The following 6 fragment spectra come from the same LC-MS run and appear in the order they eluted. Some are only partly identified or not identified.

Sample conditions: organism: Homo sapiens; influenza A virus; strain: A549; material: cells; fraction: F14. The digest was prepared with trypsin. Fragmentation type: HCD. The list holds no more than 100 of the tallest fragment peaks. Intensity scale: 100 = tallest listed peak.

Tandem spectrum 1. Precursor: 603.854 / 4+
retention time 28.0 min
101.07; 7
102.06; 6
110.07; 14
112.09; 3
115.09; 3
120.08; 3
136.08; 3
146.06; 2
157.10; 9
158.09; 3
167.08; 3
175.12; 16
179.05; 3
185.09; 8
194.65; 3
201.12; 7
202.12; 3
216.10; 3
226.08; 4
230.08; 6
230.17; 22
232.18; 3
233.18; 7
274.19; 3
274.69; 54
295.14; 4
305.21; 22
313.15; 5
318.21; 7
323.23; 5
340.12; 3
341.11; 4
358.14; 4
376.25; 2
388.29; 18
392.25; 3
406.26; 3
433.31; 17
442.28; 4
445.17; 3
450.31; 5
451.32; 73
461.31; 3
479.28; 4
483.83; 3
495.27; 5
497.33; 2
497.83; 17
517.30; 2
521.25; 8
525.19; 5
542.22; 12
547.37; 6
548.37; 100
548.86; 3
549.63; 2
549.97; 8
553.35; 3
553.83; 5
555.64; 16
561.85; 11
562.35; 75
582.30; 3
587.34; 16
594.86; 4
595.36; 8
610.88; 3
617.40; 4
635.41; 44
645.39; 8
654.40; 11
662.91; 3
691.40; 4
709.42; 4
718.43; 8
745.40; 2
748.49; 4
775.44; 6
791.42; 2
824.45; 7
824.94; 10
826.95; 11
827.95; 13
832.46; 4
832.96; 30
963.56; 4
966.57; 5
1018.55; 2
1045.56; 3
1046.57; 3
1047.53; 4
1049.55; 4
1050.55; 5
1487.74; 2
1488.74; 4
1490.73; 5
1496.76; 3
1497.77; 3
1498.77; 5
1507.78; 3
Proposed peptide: [TMTpro]-KK[TMTpro]EEPSQNDISPK[TMTpro]
Confidence: 0.80
Not ruled out: K[TMTpro]K[TMTpro]EEPSQNDISPK[TMTpro] - 0.15
These differ only in where the modification sits.
Interpreted peaks for the leading candidate: 101.07 (Imm-Q), 102.06 (Imm-E), 157.10 (internal-PS-CO), 167.08 (internal-PS-H2O), 185.09 (internal-PS), 201.12 (internal-IS), 216.10 (internal-SQ), 230.08 (internal-ND), 274.69 (y(2)++), 295.14 (internal-PSQ-H2O), 305.21 (cleaved tag), 313.15 (internal-PSQ), 318.21 (y(3)++), 358.14 (internal-QND), 433.31 (b(1)), 445.17 (internal-SQND), 451.32 (y(1)), 479.28 (b(7)+++), 497.83 (b(3)++), 517.30 (b(8)+++), 542.22 (internal-PSQND), 548.37 (y(2)), 553.35 (b(4)-H2O++), 555.64 (b(9)+++), 562.35 (b(4)++), 610.88 (b(5)++), 617.40 (y(3)-H2O), 635.41 (y(3)), 645.39 (b(6)-H2O++), 654.40 (b(6)++), 691.40 (internal-K[TMTpro]EE), 709.42 (b(7)-H2O++), 718.43 (b(7)++), 748.49 (y(4)), 775.44 (b(8)++), 824.45 (b(9)-NH3++), 824.94 (b(9)-NH3++ iso1), 832.96 (b(9)++)

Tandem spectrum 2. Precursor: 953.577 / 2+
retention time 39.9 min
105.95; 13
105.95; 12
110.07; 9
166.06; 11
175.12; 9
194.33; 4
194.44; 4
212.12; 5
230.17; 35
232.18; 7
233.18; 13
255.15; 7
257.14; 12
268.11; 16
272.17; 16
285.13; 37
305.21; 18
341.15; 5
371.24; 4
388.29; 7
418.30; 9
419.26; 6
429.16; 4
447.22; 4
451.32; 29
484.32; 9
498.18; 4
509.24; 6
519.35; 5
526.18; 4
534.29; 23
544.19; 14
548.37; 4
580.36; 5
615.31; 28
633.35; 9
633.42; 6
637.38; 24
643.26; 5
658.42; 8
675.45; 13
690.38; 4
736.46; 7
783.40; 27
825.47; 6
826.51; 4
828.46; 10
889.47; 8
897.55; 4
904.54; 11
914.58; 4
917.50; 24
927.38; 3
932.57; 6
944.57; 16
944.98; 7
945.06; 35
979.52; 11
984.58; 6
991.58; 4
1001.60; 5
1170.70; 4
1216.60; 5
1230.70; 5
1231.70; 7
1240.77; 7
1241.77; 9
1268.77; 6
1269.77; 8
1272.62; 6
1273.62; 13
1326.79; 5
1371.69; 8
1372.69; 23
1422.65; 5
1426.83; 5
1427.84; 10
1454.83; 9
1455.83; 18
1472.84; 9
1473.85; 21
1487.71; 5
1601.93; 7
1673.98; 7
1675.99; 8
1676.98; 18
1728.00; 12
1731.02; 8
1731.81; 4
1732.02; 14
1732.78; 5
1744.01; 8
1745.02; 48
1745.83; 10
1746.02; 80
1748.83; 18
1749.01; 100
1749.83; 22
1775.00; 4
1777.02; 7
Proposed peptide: [TMTpro]-LTRPAASPAVGEK[TMTpro] at M+1
Confidence: 0.90
Interpreted peaks: 305.21 (cleaved tag), 418.30 (b(1)), 451.32 (y(1)), 519.35 (b(2)), 580.36 (y(2)), 637.38 (y(3)), 658.42 (b(3)-NH3), 675.45 (b(3)), 736.46 (y(4)), 826.51 (b(5)-NH3), 897.55 (b(6)-NH3), 904.54 (y(6)), 914.58 (b(6)), 944.57 (parent-NH3++), 945.06 (parent-NH3++ iso1), 984.58 (b(7)-NH3), 991.58 (y(7)), 1001.60 (b(7)), 1230.70 (y(10)), 1231.70 (y(10) iso1), 1240.77 (a(10)), 1241.77 (a(10) iso1), 1268.77 (b(10)), 1269.77 (b(10) iso1), 1426.83 (a(12)), 1427.84 (a(12) iso1), 1454.83 (b(12)), 1455.83 (b(12) iso1)

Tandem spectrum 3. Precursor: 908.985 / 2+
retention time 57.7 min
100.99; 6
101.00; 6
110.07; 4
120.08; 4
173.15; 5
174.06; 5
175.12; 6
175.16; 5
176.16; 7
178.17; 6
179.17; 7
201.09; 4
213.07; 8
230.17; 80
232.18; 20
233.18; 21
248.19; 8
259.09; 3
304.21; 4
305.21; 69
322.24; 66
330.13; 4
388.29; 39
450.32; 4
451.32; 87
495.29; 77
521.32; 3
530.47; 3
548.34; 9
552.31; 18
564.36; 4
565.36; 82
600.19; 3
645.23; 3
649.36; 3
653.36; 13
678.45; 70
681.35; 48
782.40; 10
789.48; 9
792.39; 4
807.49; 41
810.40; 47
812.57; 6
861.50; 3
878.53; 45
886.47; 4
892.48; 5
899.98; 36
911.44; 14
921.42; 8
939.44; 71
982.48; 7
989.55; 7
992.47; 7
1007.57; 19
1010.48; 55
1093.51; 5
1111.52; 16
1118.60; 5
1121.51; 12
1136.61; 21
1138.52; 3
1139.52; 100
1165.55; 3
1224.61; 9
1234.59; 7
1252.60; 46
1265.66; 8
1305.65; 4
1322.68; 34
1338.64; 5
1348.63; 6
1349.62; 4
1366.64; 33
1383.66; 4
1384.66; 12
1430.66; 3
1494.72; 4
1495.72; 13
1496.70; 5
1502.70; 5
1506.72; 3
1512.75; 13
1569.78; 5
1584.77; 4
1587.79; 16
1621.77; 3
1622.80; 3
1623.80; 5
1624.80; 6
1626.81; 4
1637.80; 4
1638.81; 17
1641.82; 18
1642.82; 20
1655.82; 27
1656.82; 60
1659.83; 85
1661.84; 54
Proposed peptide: [TMTpro]-W[Trp->Kynurenin]GEEEAELNK[TMTpro]
Confidence: 0.90
Interpreted peaks: 201.09 (internal-EA), 259.09 (internal-EE), 305.21 (cleaved tag), 330.13 (internal-EEA), 451.32 (y(1)), 495.29 (b(1)), 548.34 (y(2)-NH3), 552.31 (b(2)), 565.36 (y(2)), 653.36 (a(3)), 678.45 (y(3)), 681.35 (b(3)), 782.40 (a(4)), 789.48 (y(4)-H2O), 792.39 (b(4)-H2O), 807.49 (y(4)), 810.40 (b(4)), 861.50 (y(5)-NH3), 878.53 (y(5)), 899.98 (parent-H2O++), 911.44 (a(5)), 921.42 (b(5)-H2O), 939.44 (b(5)), 982.48 (a(6)), 989.55 (y(6)-H2O), 992.47 (b(6)-H2O), 1007.57 (y(6)), 1010.48 (b(6)), 1111.52 (a(7)), 1118.60 (y(7)-H2O), 1121.51 (b(7)-H2O), 1136.61 (y(7)), 1139.52 (b(7)), 1224.61 (a(8)), 1234.59 (b(8)-H2O), 1252.60 (b(8)), 1265.66 (y(8)), 1305.65 (y(9)-NH3), 1322.68 (y(9)), 1348.63 (b(9)-H2O), 1349.62 (b(9)-NH3), 1366.64 (b(9))

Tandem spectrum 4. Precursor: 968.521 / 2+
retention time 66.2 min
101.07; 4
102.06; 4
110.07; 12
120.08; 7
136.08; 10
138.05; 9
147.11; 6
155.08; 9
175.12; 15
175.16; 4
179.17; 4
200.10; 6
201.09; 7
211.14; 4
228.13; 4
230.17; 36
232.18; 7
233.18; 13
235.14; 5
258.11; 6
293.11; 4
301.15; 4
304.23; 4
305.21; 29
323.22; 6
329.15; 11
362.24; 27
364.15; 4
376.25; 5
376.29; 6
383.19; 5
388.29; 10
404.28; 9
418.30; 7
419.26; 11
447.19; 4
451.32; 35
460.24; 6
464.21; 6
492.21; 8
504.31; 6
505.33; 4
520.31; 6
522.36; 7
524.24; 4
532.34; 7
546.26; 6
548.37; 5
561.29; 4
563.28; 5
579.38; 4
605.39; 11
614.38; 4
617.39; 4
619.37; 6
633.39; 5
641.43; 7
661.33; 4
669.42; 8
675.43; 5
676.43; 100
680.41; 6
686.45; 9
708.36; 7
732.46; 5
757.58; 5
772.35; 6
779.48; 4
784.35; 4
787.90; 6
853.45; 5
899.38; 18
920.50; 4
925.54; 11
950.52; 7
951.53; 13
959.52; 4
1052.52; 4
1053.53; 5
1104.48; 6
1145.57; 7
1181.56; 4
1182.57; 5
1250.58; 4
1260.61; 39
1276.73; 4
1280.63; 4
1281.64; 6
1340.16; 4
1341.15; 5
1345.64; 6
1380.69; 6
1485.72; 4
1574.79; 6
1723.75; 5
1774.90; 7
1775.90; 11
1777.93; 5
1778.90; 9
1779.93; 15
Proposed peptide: [TMTpro]-GPPLW[Dioxidation]EEDPGAK[TMTpro]
Confidence: 0.85
Interpreted peaks: 102.06 (Imm-E), 305.21 (cleaved tag), 362.24 (b(1)), 451.32 (y(1)), 505.33 (y(2)-NH3), 522.36 (y(2)), 579.38 (y(3)), 641.43 (a(4)), 669.42 (b(4)), 676.43 (y(4)), 784.35 (internal-PPLW[Dioxidation]EE), 787.90 (y(11)++), 920.50 (y(6)), 1145.57 (b(7)), 1250.58 (y(8)-NH3), 1260.61 (b(8)), 1380.69 (y(9)), 1485.72 (b(11)), 1574.79 (y(11))

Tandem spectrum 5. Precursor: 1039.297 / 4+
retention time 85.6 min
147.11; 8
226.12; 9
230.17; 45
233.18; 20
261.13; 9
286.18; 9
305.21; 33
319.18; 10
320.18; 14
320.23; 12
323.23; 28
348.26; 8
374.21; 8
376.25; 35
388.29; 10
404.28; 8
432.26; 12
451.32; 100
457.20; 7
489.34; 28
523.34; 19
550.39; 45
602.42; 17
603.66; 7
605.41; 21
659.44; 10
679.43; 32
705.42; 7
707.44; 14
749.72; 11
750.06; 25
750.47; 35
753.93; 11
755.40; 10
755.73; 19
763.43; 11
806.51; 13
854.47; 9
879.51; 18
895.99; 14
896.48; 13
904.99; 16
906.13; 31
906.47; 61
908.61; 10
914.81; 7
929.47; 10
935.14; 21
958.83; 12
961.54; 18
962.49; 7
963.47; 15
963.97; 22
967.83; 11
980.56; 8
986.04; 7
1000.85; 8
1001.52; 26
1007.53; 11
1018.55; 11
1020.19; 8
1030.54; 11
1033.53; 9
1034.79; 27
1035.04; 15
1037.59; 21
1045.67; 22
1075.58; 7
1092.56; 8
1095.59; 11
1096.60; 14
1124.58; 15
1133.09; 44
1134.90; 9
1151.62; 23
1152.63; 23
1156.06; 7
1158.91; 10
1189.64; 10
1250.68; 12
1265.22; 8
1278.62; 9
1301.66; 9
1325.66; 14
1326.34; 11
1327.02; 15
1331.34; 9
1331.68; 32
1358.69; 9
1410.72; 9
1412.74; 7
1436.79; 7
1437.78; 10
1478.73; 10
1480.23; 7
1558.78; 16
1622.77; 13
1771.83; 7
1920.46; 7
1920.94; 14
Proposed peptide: [TMTpro]-ALLGFSSDVTDREDDK[TMTpro]NQDSVVNGTEAEVK[TMTpro] at M+3
Confidence: 0.60
Not ruled out: [TMTpro]-ALLGFSSDVTDREDDK[TMTpro]N[Deamidated]QDSVVNGTEAEVK[TMTpro] at M+2 - 0.25; [TMTpro]-ALLGFSSDVTDREDDK[TMTpro]NQ[Deamidated]DSVVNGTEAEVK[TMTpro] at M+2 - 0.10
The 1 Da shift has two readings: isotope or deamidation.
Interpreted peaks for the leading candidate: 286.18 (internal-SVV), 305.21 (cleaved tag), 348.26 (a(1)), 376.25 (b(1)), 451.32 (y(1)), 489.34 (b(2)), 550.39 (y(2)), 602.42 (b(3)), 659.44 (b(4)), 679.43 (y(3)), 750.47 (y(4)), 806.51 (b(5)), 879.51 (y(5)), 963.47 (b(15)++), 963.97 (b(15)++ iso1), 967.83 (b(21)+++), 1000.85 (b(22)+++), 1037.59 (y(7)), 1095.59 (b(8)), 1096.60 (b(8) iso1), 1151.62 (y(8)), 1152.63 (y(8) iso1), 1250.68 (y(9)), 1436.79 (y(11)), 1437.78 (y(11) iso1)

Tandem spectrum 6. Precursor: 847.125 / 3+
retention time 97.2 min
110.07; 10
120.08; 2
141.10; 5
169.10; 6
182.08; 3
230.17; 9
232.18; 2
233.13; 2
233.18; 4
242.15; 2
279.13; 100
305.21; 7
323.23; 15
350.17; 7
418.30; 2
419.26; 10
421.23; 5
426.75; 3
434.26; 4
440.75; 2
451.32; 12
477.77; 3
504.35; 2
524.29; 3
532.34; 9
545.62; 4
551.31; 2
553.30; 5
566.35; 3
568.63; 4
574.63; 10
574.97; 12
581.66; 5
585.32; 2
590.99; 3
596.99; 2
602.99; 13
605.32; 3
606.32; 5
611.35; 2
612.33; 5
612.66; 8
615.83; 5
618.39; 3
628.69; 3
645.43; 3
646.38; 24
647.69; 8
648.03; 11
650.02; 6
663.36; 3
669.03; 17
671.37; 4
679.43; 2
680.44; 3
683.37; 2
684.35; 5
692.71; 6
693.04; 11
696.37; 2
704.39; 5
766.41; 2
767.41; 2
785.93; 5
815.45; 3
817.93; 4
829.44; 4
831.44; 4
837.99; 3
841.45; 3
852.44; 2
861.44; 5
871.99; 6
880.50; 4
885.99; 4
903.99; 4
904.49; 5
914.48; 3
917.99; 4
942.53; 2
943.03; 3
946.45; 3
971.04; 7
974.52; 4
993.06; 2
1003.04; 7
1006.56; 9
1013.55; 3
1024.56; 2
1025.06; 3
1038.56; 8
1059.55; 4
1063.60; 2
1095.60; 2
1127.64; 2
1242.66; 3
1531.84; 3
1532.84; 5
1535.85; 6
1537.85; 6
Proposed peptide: [TMTpro]-DGQVHLFEHILNGYC[Carbamidomethyl]K[TMTpro] at M+1
Confidence: 0.50
Not ruled out: [TMTpro]-DGQVHLFEHILN[Deamidated]GYC[Carbamidomethyl]K[TMTpro] - 0.40
The 1 Da shift has two readings: isotope or deamidation.
Interpreted peaks for the leading candidate: 110.07 (Imm-H), 120.08 (Imm-F), 305.21 (cleaved tag), 421.23 (b(5)++), 451.32 (y(1)), 477.77 (b(6)++), 551.31 (b(7)++), 605.32 (b(3)), 606.32 (b(3) iso1), 611.35 (y(2)), 615.83 (b(8)++), 684.35 (b(9)++), 704.39 (b(4)), 831.44 (y(4)), 841.45 (b(5)), 917.99 (y(12)++)